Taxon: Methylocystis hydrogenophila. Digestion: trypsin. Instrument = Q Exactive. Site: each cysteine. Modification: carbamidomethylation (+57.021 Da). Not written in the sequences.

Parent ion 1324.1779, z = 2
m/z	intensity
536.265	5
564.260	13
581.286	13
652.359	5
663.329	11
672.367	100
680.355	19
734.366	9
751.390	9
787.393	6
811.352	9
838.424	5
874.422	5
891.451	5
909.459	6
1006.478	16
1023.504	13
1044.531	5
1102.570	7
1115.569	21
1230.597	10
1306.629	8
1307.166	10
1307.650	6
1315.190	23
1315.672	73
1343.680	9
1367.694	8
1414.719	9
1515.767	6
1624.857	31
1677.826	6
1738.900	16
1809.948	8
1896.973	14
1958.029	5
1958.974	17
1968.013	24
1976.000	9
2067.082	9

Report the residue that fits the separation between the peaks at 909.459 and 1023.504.
With a residue mass of 114.043, asparagine (N) matches the gap of 114.045.

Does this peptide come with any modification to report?
No, nothing to report.

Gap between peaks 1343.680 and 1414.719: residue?
The spacing comes out at 71.039. That corresponds to alanine (A), residue mass 71.037.

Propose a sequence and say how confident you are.
1. QLAMHVASANPLALDASGLDPATVER (prob. 99%)

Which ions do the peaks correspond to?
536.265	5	unassigned
564.260	13	b5-NH3
581.286	13	b5
652.359	5	a6
663.329	11	b6-NH3
672.367	100	y6
680.355	19	b6
734.366	9	b7-NH3
751.390	9	b7
787.393	6	y7
811.352	9	unassigned
838.424	5	b8
874.422	5	unassigned
891.451	5	b9-H2O
909.459	6	b9
1006.478	16	b10-NH3
1023.504	13	b10
1044.531	5	y10
1102.570	7	y22^2
1115.569	21	y11
1230.597	10	y12
1306.629	8	unassigned
1307.166	10	unassigned
1307.650	6	unassigned
1315.190	23	unassigned
1315.672	73	precursor-NH3^2
1343.680	9	y13
1367.694	8	unassigned
1414.719	9	y14
1515.767	6	b15-NH3
1624.857	31	y16
1677.826	6	unassigned
1738.900	16	y17
1809.948	8	y18
1896.973	14	y19
1958.029	5	unassigned
1958.974	17	b20-NH3
1968.013	24	y20
1976.000	9	b20
2067.082	9	y21